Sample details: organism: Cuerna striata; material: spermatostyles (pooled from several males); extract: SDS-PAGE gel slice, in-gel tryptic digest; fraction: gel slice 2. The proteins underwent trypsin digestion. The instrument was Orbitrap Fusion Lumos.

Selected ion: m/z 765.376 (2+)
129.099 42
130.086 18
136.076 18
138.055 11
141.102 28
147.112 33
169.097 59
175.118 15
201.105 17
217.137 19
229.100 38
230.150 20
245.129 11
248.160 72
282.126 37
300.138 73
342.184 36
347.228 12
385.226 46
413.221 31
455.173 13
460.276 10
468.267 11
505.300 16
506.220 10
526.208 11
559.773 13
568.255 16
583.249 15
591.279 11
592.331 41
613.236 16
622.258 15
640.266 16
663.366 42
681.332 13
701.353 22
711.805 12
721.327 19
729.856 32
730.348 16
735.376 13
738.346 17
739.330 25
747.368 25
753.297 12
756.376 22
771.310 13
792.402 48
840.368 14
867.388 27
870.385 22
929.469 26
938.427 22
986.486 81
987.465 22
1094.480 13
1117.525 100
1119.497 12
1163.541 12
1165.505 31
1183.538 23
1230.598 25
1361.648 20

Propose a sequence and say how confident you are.
APMIMGHEASGTVTK
Estimated confidence: confident, 99%
Competing matches: none

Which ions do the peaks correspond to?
{"130.086": "y1-NH3", "141.102": "a2", "147.112": "y1", "169.097": "b2", "201.105": "internal PM-CO", "217.137": "internal MI-CO", "229.100": "internal PM", "230.150": "y2-H2O", "245.129": "internal MI", "248.160": "y2", "282.126": "b3-H2O", "300.138": "b3", "342.184": "internal PMI", "347.228": "y3", "385.226": "a4", "413.221": "b4", "455.173": "internal MGHE", "505.300": "y5", "592.331": "y6", "663.366": "y7", "681.332": "y13²⁺", "729.856": "y14²⁺", "738.346": "b7", "756.376": "prec-H2O²⁺", "792.402": "y8", "867.388": "b8", "929.469": "y9", "938.427": "b9", "986.486": "y10", "1117.525": "y11", "1165.505": "b12-H2O", "1183.538": "b12", "1230.598": "y12", "1361.648": "y13"}

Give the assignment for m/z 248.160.
mz=248.160; ion=y2; description=the last 2 residues (TK), charge 1+

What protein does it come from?
Sorbitol dehydrogenase (g.20186, A0A1B6GPD2, Cuerna arida), residues 72 to 86 (not unique: other genes encoding it, 1).